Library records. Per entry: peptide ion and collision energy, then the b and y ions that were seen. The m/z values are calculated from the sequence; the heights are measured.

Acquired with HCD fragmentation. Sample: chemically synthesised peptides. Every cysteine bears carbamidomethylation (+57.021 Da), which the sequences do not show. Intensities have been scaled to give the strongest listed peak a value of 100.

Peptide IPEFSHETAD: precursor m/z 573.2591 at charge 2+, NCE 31
- 134.045=4 y1
- 205.082=9 y2
- 211.144=7 b2
- 306.130=3 y3
- 340.187=2 b3
- 420.698=5 b7++
- 471.222=10 b8++
- 506.740=5 b9++
- 516.717=100 y9++
- 572.231=5 y5
- 659.263=4 y6
- 806.332=8 y7
- 840.389=5 b7
- 935.374=12 y8
- 1032.427=20 y9

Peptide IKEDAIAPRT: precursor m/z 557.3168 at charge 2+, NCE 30
- 120.066=10 y1
- 242.186=22 b2
- 371.229=11 b3
- 373.219=12 y3
- 444.257=21 y4
- 486.256=6 b4
- 500.775=64 y9++
- 628.378=19 y6
- 670.377=4 b6
- 741.414=4 b7
- 743.405=32 y7
- 872.447=100 y8
- 1000.542=5 y9

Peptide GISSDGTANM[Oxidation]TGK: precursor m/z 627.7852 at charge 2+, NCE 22
- 147.113=2 y1
- 171.113=29 b2
- 204.134=9 y2
- 258.145=22 b3
- 305.182=10 y3
- 345.177=4 b4
- 452.217=6 y4
- 455.700=5 y9++
- 460.204=18 b5
- 499.216=12 y10++
- 517.225=3 b6
- 542.732=100 y11++
- 566.260=17 y5
- 599.274=2 y12++
- 618.273=6 b7
- 637.297=25 y6
- 689.310=4 b8
- 738.345=11 y7
- 795.367=40 y8
- 803.353=2 b9
- 910.393=22 y9
- 950.388=3 b10
- 997.425=22 y10
- 1051.436=3 b11
- 1084.458=41 y11
- 1108.458=1 b12

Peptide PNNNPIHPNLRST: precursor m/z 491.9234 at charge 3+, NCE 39
- 120.066=8 y1
- 212.103=27 b2
- 326.146=11 b3
- 344.193=12 y6++
- 363.199=4 y3
- 412.722=19 y7++
- 440.189=23 b4
- 476.283=7 y4
- 517.791=10 y9++
- 537.242=10 b5
- 556.286=2 b10++
- 574.812=1 y10++
- 590.326=17 y5
- 650.326=2 b6
- 687.378=100 y6
- 688.855=2 y12++
- 824.437=30 y7
- 937.521=4 y8
- 1034.574=13 y9
- 1148.617=2 y10

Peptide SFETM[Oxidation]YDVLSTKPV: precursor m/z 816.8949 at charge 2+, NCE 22
- 215.139=100 y2
- 235.108=10 b2
- 343.234=10 y3
- 364.150=10 b3
- 444.282=14 y4
- 465.198=10 b4
- 531.314=52 y5
- 635.323=10 y11++
- 644.398=24 y6
- 699.845=10 y12++
- 743.466=5 y7
- 858.493=14 y8
- 989.392=14 b8
- 1021.556=19 y9
- 1102.476=24 b9
- 1168.592=10 y10
- 1189.508=10 b10
- 1269.640=14 y11
- 1418.651=19 b12

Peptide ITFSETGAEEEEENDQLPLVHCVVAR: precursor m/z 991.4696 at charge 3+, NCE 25
- 175.119=5 y1
- 215.139=23 b2
- 525.797=25 y9++
- 578.282=6 b5
- 679.330=5 b6
- 741.382=21 y6
- 889.946=16 y15++
- 954.468=24 y16++
- 1018.989=25 y17++
- 1050.588=45 y9
- 1083.510=47 y18++
- 1119.029=30 y19++
- 1147.540=100 y20++
- 1198.063=97 y21++
- 1262.585=25 y22++
- 1306.101=67 y23++
- 1379.635=50 y24++
- 1430.159=8 y25++

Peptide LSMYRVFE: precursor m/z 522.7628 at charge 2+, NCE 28
- 148.060=15 y1
- 201.123=38 b2
- 295.129=12 y2
- 422.705=7 y6++
- 550.298=14 y4
- 651.328=8 b5
- 713.362=45 y5
- 750.397=11 b6
- 844.402=90 y6
- 897.465=13 b7
- 931.434=100 y7

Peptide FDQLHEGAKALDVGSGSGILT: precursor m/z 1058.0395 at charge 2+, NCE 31
- 233.150=28 y2
- 263.103=11 b2
- 391.161=68 b3
- 504.245=17 b4
- 547.309=6 y6
- 549.272=8 b10++
- 605.814=7 b11++
- 641.304=55 b5
- 663.328=29 b12++
- 691.362=14 y8
- 712.862=11 b13++
- 741.373=15 b14++
- 770.347=78 b6
- 784.889=11 b15++
- 790.430=15 y9
- 813.400=18 b16++
- 827.368=31 b7
- 856.916=22 b17++
- 885.426=100 b18++
- 898.405=59 b8
- 941.968=74 b19++
- 984.505=8 y20++
- 998.510=26 b20++
- 1026.500=34 b9
- 1097.537=17 b10
- 1210.621=30 b11
- 1325.648=44 b12
- 1345.732=12 y15
- 1424.717=38 b13
- 1481.738=11 b14
- 1568.770=7 b15

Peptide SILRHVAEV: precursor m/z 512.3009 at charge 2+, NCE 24
- 118.086=2 y1
- 201.123=6 b2
- 247.129=8 y2
- 304.187=2 b5++
- 318.166=8 y3
- 353.722=11 b6++
- 389.240=26 b7++
- 412.243=6 y7++
- 417.234=2 y4
- 453.761=100 b8++
- 470.309=4 b4
- 554.293=3 y5
- 607.367=11 b5
- 706.436=21 b6
- 710.394=5 y6
- 777.473=25 b7
- 823.478=13 y7
- 906.516=4 b8